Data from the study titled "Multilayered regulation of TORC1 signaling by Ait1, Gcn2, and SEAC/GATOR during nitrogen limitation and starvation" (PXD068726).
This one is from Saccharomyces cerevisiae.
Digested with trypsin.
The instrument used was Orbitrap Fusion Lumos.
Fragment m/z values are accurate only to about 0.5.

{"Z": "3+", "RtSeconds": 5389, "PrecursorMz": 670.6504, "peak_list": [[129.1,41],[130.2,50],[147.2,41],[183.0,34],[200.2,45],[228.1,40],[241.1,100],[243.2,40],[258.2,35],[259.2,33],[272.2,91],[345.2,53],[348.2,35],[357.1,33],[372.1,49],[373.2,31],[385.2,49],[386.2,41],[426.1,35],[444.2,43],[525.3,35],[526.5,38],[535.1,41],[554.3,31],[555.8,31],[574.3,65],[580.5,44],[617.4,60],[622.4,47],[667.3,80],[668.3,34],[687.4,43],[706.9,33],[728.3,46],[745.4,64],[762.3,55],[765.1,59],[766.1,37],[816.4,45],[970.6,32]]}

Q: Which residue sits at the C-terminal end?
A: K, that is, lysine.

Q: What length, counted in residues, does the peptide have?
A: Length: 17 residues.

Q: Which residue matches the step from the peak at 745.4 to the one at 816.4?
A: Peak-to-peak difference 71.0; matches alanine (A), residue mass 71.0.

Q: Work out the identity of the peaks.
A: y(1)-H2O = 129.1, b(1) = 130.2, y(1) = 147.2, b(3) = 372.1, y(8)++ = 444.2, y(9)++ = 535.1, y(5) = 617.4, y(6) = 745.4, y(7) = 816.4

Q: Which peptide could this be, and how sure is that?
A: [+42.0106]-SEIQNKAET[+79.9663]AAQDVQQK (99%)

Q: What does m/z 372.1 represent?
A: The peak at m/z 372.1 is b(3): the first 3 residues (SEI), charge 1+.